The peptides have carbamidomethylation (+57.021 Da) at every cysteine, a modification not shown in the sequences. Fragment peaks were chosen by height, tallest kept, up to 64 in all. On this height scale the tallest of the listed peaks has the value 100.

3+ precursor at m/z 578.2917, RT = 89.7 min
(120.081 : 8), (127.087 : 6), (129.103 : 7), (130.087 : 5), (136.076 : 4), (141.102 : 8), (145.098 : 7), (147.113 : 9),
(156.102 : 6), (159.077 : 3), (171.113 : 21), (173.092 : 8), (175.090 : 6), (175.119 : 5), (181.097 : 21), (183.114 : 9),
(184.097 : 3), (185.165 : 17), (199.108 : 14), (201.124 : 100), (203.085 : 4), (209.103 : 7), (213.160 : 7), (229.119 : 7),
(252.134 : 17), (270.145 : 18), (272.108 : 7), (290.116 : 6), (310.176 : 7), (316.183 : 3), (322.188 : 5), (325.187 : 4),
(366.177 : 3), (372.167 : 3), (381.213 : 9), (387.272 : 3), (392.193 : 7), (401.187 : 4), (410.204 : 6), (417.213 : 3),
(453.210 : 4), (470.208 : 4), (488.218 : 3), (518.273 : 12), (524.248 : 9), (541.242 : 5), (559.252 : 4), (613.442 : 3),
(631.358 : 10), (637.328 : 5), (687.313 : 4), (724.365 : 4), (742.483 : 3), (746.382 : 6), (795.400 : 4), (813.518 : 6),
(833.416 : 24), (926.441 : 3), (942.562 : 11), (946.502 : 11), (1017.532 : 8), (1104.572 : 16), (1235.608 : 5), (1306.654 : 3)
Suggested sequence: DLPTAMSALSDLHAYK (confidence 0.99)
Monoisotopic mass: 1731.8502 Da
Intensity explained: 73%
Backbone bonds with an ion: 13 of 15
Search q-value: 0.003
Precursor neutral mass: 1731.853 Da
Cleavage: one end was not made by the enzyme
Stretches of unproven order: D1-L2, P3-T4
Annotated peaks: 147.11: y1, 310.18: y2, 381.21: y3, 518.27: y4, 631.36: y5, 316.18: y5^2, 746.38: y6, 833.42: y7, 417.21: y7^2, 946.50: y8, 1017.53: y9, 1104.57: y10, 1235.61: y11, 1306.65: y12, 229.12: b2, 129.10: y1-H2O, 130.09: y1-NH3, 201.12: a2, 145.10: int. TA-CO, 159.08: int. SA, 171.11: int. PT-CO, 173.09: int. TA, 175.09: int. AM-CO, 181.10: int. PT-H2O, 199.11: int. PT, 203.09: int. AM, 209.10: int. HA, 252.13: int. PTA-H2O, 270.15: int. PTA, 272.11: int. AMS-H2O, 290.12: int. AMS, 322.19: int. LHA, 366.18: int. DLH, 372.17: int. HAY, 401.19: int. PTAM, 453.21: int. SDLH, 488.22: int. PTAMS, 559.25: int. PTAMSA, 136.08: immonium Y

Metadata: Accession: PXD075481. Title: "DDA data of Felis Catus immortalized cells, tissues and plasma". Organism(s): Felis catus. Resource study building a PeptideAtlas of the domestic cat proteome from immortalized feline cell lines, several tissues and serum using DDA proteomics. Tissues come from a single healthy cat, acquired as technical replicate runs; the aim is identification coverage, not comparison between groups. Experimental condition: material: brain tissue; health: healthy. Digested with trypsin. Mass spectrometer Q Exactive HF, fragmentation HCD.